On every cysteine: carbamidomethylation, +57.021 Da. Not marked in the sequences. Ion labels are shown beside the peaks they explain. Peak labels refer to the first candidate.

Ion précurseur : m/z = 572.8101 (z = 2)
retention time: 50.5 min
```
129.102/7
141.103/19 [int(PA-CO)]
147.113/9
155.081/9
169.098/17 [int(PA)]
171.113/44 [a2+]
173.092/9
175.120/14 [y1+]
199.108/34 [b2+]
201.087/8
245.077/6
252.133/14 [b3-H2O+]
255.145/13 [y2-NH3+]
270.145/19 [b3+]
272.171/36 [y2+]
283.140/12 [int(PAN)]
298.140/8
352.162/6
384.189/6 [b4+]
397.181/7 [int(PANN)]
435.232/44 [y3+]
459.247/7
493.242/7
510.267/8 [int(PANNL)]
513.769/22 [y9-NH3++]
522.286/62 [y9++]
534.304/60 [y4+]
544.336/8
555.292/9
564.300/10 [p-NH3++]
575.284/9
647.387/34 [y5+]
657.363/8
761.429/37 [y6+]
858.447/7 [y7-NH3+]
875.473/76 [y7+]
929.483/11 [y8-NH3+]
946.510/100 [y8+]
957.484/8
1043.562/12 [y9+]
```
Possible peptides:
1. TPANNLVYPR (almost certain, 99%)
PTMs: none; Molecular formula: C51H81N15O15; Calculated monoisotopic mass: 1143.6037 Da; Intensity explained: 86%; Bond coverage: 9 of 9; Organism: Ramazzottius varieornatus; Measured neutral mass: 1143.606 Da; Order not shown by the fragments: none

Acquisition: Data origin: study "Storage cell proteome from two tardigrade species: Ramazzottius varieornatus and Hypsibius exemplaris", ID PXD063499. Species in the dataset: Ramazzottius varieornatus and Hypsibius exemplaris. Experimental condition: material: storage cells; treatment: starved 48 h. The proteins were cleaved with trypsin. The instrument was Orbitrap Exploris 480, and the fragmentation method was HCD.